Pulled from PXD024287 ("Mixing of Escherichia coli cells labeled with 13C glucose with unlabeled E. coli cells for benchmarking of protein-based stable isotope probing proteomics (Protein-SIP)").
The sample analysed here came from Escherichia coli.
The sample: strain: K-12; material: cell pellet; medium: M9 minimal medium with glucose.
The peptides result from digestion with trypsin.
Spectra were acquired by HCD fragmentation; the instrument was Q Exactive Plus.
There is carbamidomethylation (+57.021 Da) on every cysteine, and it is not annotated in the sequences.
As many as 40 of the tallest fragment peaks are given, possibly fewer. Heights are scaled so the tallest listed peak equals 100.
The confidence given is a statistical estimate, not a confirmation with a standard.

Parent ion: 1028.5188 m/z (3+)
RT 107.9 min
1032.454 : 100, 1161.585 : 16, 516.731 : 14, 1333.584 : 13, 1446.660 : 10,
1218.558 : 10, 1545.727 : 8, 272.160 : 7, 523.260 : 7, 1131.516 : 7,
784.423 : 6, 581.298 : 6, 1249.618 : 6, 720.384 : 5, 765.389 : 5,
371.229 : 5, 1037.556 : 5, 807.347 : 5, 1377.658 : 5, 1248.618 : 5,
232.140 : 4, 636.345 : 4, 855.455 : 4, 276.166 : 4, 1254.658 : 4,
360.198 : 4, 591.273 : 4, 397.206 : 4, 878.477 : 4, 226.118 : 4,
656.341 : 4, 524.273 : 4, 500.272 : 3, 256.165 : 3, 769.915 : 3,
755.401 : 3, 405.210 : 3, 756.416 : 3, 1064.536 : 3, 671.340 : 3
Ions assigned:
- y2 +TR, 276.17
- y3 +E, 405.21
- y5 +AD, 591.27
- y7 +SE, 807.35
- y9 +PQ, 1032.45
- y9++, 516.73
- y10 +V, 1131.52
- y11 +S, 1218.56
- y12 +D, 1333.58
- y13 +L, 1446.66
- y14 +V, 1545.73
- y21++, 1064.54
- b3 +SAL, 272.16
- b4 +V, 371.23
- b5 +E, 500.27
- b7 +NG, 671.34
- b8 +I, 784.42
- b9 +A, 855.46
- b13, 1254.66
- b11-H2O, 1037.56
- int(PQ), 226.12
- int(GVV), 256.17
Call: SALVENGIATVQAGAGVVLDSVPQSEADETR (firm, 99%)
Mods: none | Mass error: -2.4 ppm | Organism: Escherichia coli